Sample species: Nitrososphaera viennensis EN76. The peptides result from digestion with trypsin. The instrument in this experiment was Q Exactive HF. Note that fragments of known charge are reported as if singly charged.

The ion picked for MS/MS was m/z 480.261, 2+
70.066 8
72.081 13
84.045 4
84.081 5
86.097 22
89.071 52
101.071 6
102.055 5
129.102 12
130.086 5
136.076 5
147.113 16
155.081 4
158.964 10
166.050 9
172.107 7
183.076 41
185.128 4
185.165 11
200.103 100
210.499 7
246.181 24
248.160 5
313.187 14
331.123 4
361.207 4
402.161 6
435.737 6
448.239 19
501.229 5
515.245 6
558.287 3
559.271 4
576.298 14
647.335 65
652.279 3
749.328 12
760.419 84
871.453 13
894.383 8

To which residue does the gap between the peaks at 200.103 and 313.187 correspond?
Between the peaks lies a gap of 113.084, matching leucine or isoleucine (L/I), for which the residue mass is 113.084.

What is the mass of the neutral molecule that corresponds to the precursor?
A neutral mass of 958.507 Da follows from (m/z − 1.00728) × 2.

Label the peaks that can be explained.
imm V (72.081) | imm Q-NH3 (84.045) | imm K-NH3 (84.081) | imm L/I (86.097) | imm Q (101.071) | y1-H2O+ (129.102) | y1-NH3+ (130.086) | y1+ (147.113) | a2+ (172.107) | b2-NH3+ (183.076) | int. IA (185.128) | b2+ (200.103) | y2+ (246.181) | b3+ (313.187) | int. QSD (331.123) | y3+ (361.207) | int. AQSD (402.161) | y8-H2O++ (435.737) | y4+ (448.239) | y5-H2O+ (558.287) | y5-NH3+ (559.271) | y5+ (576.298) | y6+ (647.335) | y7+ (760.419) | y8-NH3+ (871.453)

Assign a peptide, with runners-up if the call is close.
1) AQIAQSDVK: 99%

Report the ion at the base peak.
At m/z 200.103 the ion is b2+, which denotes the first 2 residues (AQ), charge 1+.

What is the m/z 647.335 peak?
Ion: y6+. m/z: 647.335. Corresponds to the last 6 residues (AQSDVK), charge 1+.

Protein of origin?
DUF6438 domain-containing protein (NVIE_000070, A0A060HBN0), residues 78 to 86.